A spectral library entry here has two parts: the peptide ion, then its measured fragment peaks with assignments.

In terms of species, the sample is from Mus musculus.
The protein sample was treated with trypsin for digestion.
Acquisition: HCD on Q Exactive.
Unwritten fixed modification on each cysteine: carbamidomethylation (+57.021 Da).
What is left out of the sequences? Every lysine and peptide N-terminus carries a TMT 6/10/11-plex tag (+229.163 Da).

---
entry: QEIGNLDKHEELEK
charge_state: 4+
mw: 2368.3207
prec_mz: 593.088
mass: [102.055, 104.053, 110.072, 120.081, 123.117, 158.117, 172.071, 173.150, 175.119, 175.156, 176.160, 188.159, 197.128, 202.107, 213.087, 215.139, 216.123, 227.103, 229.167, 230.170, 231.098, 234.168, 239.114, 239.652, 240.134, 241.082, 243.134, 248.166, 249.098, 259.093, 267.109, 272.171, 284.185, 286.683, 312.687, 313.243, 330.233, 330.269, 358.228, 376.275, 377.209, 378.140, 433.297, 433.752, 451.603, 459.276, 467.330, 473.292, 477.945, 483.286, 487.272, 487.307, 489.291, 494.284, 495.323, 498.621, 503.265, 505.318, 507.277, 515.339, 523.344, 532.304, 541.634, 565.321, 572.360, 582.353, 584.649, 586.374, 600.354, 614.407, 618.402, 622.344, 657.376, 664.900, 670.383, 678.401, 678.897, 685.905, 689.330, 729.435, 733.434, 738.406, 743.421, 747.444, 747.928, 757.437, 771.420, 821.374, 840.456, 858.483, 859.475, 876.486, 884.507, 885.498, 890.482, 891.484, 982.506, 999.530, 1013.546, 1016.557]
ab: [7, 3, 63, 2, 3, 4, 4, 2, 7, 3, 4, 4, 3, 4, 5, 3, 4, 2, 2, 100, 2, 6, 2, 4, 2, 3, 3, 17, 2, 3, 5, 4, 2, 3, 9, 7, 5, 3, 17, 44, 4, 4, 3, 2, 2, 6, 5, 7, 2, 4, 41, 8, 10, 3, 5, 7, 3, 33, 3, 3, 3, 3, 8, 3, 3, 4, 7, 3, 14, 5, 25, 2, 15, 5, 5, 3, 32, 6, 9, 8, 3, 3, 6, 20, 3, 2, 22, 2, 2, 3, 2, 13, 3, 3, 3, 3, 3, 19, 3, 2]
ion: ["Imm-E", null, "Imm-H", null, null, null, "int(GN)", null, null, null, null, null, null, null, null, "int(EI-CO)", null, null, null, "cleaved tag", "int(EE-CO)", null, "int(HE-CO)", null, null, "int(EE-H2O)", "int(EI)", null, "int(HE-H2O)", "int(EE)", "int(HE)", null, null, null, null, null, "a1", null, "b1", "y1", null, null, null, null, null, "a2", "int(KH-CO)", "int(DK)", null, null, "b2", "y2-H2O", null, null, "int(KH)", "b9³⁺", null, "y2", "y6²⁺", null, null, null, "b10³⁺", null, "a3", null, "b11³⁺", "int(LDK)", "b3", null, "y3", "b12³⁺", "b4", null, "b8-NH3²⁺", null, "b8²⁺", "y7²⁺", null, "y4-H2O", null, null, "y8²⁺", "y4", null, null, "b5", null, null, "y5-H2O", null, "y5", "b6", "y11²⁺", null, null, "b7-NH3", "b7", "y6", null]
Chance of being right: 0.99

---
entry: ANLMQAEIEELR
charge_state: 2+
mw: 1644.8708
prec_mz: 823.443
mass: [101.072, 102.056, 104.053, 109.721, 109.725, 112.087, 115.087, 116.071, 156.113, 157.109, 158.093, 173.150, 175.119, 175.156, 176.160, 182.093, 183.077, 186.153, 188.160, 197.129, 200.103, 200.140, 201.087, 215.139, 225.124, 228.135, 228.171, 229.168, 230.171, 241.082, 243.134, 253.167, 259.092, 260.107, 271.177, 273.213, 288.191, 288.203, 301.208, 311.209, 312.119, 318.234, 329.147, 330.191, 331.144, 338.705, 354.167, 370.229, 372.177, 382.209, 387.256, 394.221, 399.235, 400.217, 414.247, 415.251, 416.231, 417.246, 425.203, 429.740, 460.187, 494.261, 500.340, 528.335, 529.262, 546.289, 554.245, 573.268, 631.382, 642.349, 659.374, 676.403, 759.438, 770.405, 787.434, 814.932, 815.431, 830.474, 841.448, 858.471, 859.462, 959.516, 969.502, 970.488, 987.514, 1072.604, 1100.602, 1118.552, 1229.644, 1230.646, 1231.641, 1328.658, 1345.674, 1358.686, 1416.711, 1471.732, 1487.757, 1488.752, 1489.758, 1490.762]
ab: [3, 5, 7, 1, 1, 7, 7, 8, 12, 4, 23, 2, 68, 3, 4, 1, 3, 5, 11, 5, 2, 2, 7, 11, 3, 2, 4, 3, 100, 4, 8, 3, 8, 3, 18, 35, 1, 86, 44, 1, 1, 5, 5, 12, 1, 3, 4, 3, 8, 4, 12, 12, 3, 2, 1, 63, 3, 25, 2, 13, 1, 5, 36, 54, 2, 5, 1, 1, 7, 4, 72, 7, 5, 4, 35, 8, 9, 3, 1, 22, 19, 7, 4, 11, 51, 2, 7, 15, 7, 7, 8, 3, 12, 5, 7, 6, 6, 22, 23, 27]
ion: ["Imm-Q", "Imm-E", "Imm-M", null, null, "Imm-R-NH3", null, null, null, "y1-H2O", "y1-NH3", null, "y1", null, null, null, "int(AE-H2O)", null, null, null, "int(QA)", "int(NL-CO)", "int(AE)", "int(EI-CO)", "int(EI-H2O)", "int(NL)", null, null, "cleaved tag", "int(EE-H2O)", "int(EI)", null, "int(EE)", "int(MQ)", "y2-NH3", "a1", null, "y2", "b1", null, null, null, "int(QAE)", null, "int(MQA)", null, "int(EIE-H2O)", null, "int(EIE)", null, "a2", null, "y3-H2O", "y3-NH3", null, "b2", null, "y3", null, null, "int(MQAE)", "y8²⁺", "a3", "b3", "y4-NH3", "y4", null, null, "a4", "b4-NH3", "b4", null, "a5", "b5-NH3", "b5", "prec-NH3²⁺", "prec-NH3²⁺ isotope", "a6", "b6-NH3", "b6", null, "a7", "b7-H2O", "b7-NH3", "b7", "a8", "b8", "y9", "b9", "b9 isotope", "y10", "y11-NH3", "y11", "b10", null, null, null, null, null, null]
Chance of being right: 0.99